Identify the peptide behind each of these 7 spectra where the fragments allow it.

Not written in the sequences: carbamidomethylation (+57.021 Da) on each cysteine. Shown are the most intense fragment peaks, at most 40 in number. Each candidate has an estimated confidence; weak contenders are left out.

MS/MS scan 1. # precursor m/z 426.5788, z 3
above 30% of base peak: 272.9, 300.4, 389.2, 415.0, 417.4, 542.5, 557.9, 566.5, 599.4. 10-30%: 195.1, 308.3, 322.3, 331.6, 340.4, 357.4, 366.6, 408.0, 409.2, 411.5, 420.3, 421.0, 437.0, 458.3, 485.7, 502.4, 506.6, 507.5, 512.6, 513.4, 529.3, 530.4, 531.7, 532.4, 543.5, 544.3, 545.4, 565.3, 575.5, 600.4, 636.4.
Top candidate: GHIEKNPLLEK
Estimated probability: 99%
Close rivals: none found
Peak annotations: b2 at 195.1, y5^2+ at 300.4, b6^2+ at 340.4, y6^2+ at 357.4, y3 at 389.2, y4 at 502.4, y9^2+ at 542.5, b5 at 565.3, b10^2+ at 566.5, y5 at 599.4, y5 13C at 600.4

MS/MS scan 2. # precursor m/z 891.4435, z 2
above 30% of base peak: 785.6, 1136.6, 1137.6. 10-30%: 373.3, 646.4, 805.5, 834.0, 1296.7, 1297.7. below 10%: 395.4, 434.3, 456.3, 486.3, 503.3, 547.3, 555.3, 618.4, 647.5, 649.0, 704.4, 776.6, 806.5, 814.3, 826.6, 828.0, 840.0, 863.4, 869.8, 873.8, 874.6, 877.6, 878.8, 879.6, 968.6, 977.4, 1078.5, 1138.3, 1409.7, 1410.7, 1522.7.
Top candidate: LVCLCPAYTDTDIIK
Estimated probability: 99%
Close rivals: none found
Peak annotations: b3 or y3 at 373.3, b4 at 486.3, a5 at 618.4, b5 at 646.4, b5 13C at 647.5, y11^2+ at 649.0, y6 at 704.4, y13^2+ at 785.6, y7 at 805.5, y7 13C at 806.5, b7 at 814.3, y8 at 968.6, b8 at 977.4, b9 at 1078.5, y10 at 1136.6, y10 13C at 1137.6, y11 at 1296.7, y11 13C at 1297.7, y12 at 1409.7, y12 13C at 1410.7, b13 at 1522.7

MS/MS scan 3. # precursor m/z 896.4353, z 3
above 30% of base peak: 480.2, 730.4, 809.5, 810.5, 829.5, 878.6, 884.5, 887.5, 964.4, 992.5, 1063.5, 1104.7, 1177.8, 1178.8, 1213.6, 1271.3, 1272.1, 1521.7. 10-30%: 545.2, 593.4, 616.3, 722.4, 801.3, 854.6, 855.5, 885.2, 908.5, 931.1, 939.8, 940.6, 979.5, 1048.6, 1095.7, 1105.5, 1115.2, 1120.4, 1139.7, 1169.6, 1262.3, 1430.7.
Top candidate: DGVLKPTQMGTQSMSM[Oxidation]AVSELFWK
Estimated probability: 75%
Close rivals: DGVLKPTQMGTQSM[Oxidation]SMAVSELFWK 10%; DGVLKPTQM[Oxidation]GTQSMSMAVSELFWK 5%
Too few site-determining ions to place the modification firmly.
Peak annotations under the best match: y3 at 480.2, y4 at 593.4, y5 at 722.4, y6 at 809.5, y6 13C at 810.5, y7 at 908.5, b18-H2O^2+ at 931.1, b18^2+ at 939.8, y8 at 979.5, b21-H2O^2+ at 1095.7, b21^2+ at 1104.7, b22^2+ at 1177.8, y10 at 1213.6, b23-H2O^2+ at 1262.3, b23^2+ at 1271.3

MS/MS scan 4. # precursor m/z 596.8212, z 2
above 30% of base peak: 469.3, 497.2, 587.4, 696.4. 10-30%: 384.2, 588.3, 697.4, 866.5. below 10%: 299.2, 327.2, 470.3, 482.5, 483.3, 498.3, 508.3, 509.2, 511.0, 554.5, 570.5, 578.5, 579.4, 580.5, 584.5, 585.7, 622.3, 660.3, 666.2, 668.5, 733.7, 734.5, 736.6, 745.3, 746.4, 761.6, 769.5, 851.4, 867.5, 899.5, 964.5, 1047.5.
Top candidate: YYGIPLNQPK
Estimated probability: 90%
Close rivals: none found
Peak annotations: a2 at 299.2, b2 at 327.2, b3 at 384.2, a4 or y4-NH3 at 469.3, b4 at 497.2, b4 13C at 498.3, parent-H2O^2+ at 587.4, y6 at 696.4, y6 13C at 697.4, y8 at 866.5, y8 13C at 867.5

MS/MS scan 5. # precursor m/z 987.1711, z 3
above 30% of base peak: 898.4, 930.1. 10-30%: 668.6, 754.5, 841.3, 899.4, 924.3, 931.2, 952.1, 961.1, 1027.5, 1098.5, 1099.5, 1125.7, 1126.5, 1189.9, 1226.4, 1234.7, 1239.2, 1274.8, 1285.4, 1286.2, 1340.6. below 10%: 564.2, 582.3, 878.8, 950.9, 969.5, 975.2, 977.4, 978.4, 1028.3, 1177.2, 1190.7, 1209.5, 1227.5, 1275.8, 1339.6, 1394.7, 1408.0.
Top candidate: ATPAAAVKPFFYQDILQAEGPHDTPFK
Estimated probability: 99%
Close rivals: none found
Peak annotations: b7-H2O at 564.2, b7 at 582.3, b14^2+ at 754.5, y7 at 841.3, y8 at 898.4, y8 13C at 899.4, y16^2+ at 930.1, y9 at 1027.5, y9 13C at 1028.3, y10 at 1098.5, y10 13C at 1099.5, y19^2+ at 1125.7, b22^2+ at 1177.2, y20^2+ at 1189.9, y11-NH3 at 1209.5, b23^2+ at 1234.7, y21^2+ at 1239.2, y22^2+ at 1274.8, b24^2+ at 1285.4, y12 at 1339.6

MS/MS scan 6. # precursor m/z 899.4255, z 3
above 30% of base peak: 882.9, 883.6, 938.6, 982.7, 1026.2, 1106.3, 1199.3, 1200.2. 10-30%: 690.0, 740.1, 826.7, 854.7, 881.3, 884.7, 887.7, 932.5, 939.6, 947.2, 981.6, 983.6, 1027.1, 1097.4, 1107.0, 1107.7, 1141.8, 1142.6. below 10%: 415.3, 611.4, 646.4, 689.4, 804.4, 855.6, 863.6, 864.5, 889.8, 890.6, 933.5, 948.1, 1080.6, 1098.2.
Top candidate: WLDACSAQGGGDTPEAVADALHDVLK
Estimated probability: 99%
Close rivals: none found
Peak annotations: b3 at 415.3, y5 at 611.4, b5 at 646.4, y13^2+ at 689.4, y14^2+ at 740.1, b7 at 804.4, y17^2+ at 854.7, y18^2+ at 882.9, b8 at 932.5, b8 13C at 933.5, y19^2+ at 947.2, y9 at 981.6, y20^2+ at 982.7, y21^2+ at 1026.2, y10 at 1080.6, y22^2+ at 1106.3, y23^2+ at 1141.8, y24^2+ at 1199.3

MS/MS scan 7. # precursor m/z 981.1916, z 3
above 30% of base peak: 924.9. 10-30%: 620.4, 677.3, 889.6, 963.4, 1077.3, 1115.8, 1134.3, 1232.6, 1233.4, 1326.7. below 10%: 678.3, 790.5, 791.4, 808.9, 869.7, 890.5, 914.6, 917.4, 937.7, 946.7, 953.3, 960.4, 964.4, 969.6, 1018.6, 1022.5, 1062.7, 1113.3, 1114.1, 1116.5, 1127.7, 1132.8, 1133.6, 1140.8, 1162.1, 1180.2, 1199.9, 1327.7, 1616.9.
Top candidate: LQDVFNTIGSEAINLPQIVVIGNQSSGK
Estimated probability: 90%
Close rivals: none found
Peak annotations: y6 at 620.4, y7 at 677.3, y7 13C at 678.3, y8 at 790.5, b15^2+ at 808.9, y17^2+ at 869.7, y9 at 889.6, y9 13C at 890.5, b8-NH3 at 914.6, y18-H2O^2+ at 924.9, y21^2+ at 1062.7, y22^2+ at 1113.3, b21^2+ at 1133.6, y13 at 1326.7, y13 13C at 1327.7

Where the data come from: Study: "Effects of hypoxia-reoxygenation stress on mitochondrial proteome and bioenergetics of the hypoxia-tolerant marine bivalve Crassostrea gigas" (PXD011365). Material from Magallana gigas was analysed. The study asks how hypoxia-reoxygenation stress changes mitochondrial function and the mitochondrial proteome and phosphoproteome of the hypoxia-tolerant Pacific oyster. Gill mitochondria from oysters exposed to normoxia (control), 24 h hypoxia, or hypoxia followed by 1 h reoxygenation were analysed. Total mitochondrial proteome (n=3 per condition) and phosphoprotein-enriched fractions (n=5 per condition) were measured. The proteins were cleaved with trypsin. Expect fragment mass errors of up to 0.5 m/z.